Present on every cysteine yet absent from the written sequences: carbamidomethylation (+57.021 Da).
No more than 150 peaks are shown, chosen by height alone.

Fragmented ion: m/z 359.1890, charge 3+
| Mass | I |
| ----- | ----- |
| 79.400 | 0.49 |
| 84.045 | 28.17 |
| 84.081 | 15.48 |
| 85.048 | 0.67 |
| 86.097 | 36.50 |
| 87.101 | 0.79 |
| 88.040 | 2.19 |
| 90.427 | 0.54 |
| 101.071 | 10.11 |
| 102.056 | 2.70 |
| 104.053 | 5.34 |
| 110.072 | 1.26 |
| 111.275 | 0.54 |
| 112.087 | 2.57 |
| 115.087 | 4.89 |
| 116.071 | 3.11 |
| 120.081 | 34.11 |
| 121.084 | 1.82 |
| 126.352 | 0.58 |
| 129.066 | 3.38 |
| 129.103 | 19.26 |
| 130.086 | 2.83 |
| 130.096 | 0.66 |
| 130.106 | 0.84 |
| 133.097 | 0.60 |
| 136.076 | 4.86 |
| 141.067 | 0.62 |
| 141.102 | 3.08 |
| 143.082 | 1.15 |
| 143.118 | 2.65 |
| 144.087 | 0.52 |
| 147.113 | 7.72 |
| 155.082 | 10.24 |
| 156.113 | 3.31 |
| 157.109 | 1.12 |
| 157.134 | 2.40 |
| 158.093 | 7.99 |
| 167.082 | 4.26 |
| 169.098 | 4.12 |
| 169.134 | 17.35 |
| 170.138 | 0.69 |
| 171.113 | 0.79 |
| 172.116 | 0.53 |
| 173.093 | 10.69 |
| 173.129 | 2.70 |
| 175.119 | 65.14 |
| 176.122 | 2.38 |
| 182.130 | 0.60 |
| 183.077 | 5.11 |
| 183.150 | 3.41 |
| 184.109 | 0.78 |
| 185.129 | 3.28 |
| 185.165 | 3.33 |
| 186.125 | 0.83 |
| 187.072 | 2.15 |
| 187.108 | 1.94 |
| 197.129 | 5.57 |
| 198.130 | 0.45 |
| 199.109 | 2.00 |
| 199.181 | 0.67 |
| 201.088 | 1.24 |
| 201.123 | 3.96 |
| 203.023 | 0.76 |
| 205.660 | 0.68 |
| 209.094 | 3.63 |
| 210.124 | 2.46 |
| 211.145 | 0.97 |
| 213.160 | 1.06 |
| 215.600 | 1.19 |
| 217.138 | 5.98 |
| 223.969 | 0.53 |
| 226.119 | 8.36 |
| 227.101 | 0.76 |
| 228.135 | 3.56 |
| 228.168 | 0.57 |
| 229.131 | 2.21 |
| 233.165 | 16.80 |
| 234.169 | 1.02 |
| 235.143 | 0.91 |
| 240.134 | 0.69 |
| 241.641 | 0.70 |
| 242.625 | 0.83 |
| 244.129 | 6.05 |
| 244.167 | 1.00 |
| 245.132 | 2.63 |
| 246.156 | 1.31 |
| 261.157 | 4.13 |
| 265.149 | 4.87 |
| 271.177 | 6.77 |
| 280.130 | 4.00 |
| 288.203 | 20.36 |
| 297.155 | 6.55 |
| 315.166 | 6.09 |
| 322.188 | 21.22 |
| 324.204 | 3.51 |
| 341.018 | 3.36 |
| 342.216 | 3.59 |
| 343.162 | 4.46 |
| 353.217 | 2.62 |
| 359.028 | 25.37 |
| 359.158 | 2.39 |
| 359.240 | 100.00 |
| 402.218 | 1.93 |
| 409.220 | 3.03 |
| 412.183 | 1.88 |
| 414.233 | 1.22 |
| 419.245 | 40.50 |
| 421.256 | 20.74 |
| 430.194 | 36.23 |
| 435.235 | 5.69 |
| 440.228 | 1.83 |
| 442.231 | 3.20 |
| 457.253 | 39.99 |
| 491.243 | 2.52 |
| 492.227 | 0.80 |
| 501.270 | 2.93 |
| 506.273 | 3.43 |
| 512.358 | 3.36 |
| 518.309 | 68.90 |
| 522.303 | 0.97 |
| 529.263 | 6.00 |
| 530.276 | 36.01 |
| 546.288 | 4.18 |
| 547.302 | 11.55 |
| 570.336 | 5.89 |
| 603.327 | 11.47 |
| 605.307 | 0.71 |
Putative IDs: {"DKADVQMLR": "99%"}
Formula: C44H78N14O15S | Monoisotopic mass: 1074.5492 Da | Error: -3.7 ppm | Share of listed intensity explained: 39% | From protein: 4-amino-5-hydroxymethyl-2-methylpyrimidine phosphate synthase (SMACR_07852, A0A8S8ZRN8) | Residues: 178-186 | Taxon: Sordaria macrospora | Neutral mass: 1074.545 Da
Ions assigned: 84.045: immonium Q-NH3, 84.081: immonium K-NH3, 85.048: immonium Q-NH3 13C, 86.097: immonium L/I, 87.101: immonium L/I 13C, 88.040: a1, 101.071: immonium Q, 104.053: immonium M, 112.087: immonium R-NH3, 157.109: y1-H2O, 158.093: y1-NH3, 175.119: y1, 176.122: y1 13C, 210.124: y3 2+, 215.600: b4 2+, 226.119: b2-H2O, 227.101: b2-NH3, 244.129: b2, 271.177: y2-NH3, 288.203: y2, 297.155: b3-H2O, 315.166: b3, 343.162: internal DVQ, 402.218: y3-NH3, 412.183: b4-H2O, 414.233: internal KADV, 419.245: y3, 430.194: b4, 501.270: a5, 529.263: b5, 530.276: y4-NH3, 547.302: y4

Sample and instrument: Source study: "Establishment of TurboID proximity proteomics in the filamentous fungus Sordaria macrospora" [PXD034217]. Source species: Sordaria macrospora. The sample: material: mycelium; medium: Sordaria Westergaard's medium with 50 nM biotin and 40 mg/L arginine; time: 4 days growth; treatment: biotin boost 10 µM, 30 min; extract: biotin affinity purification (Strep-Tactin). The peptides come from proteins digested with trypsin. The instrument used was Q Exactive HF. The software merged each recognised isotope cluster into one peak at charge 1.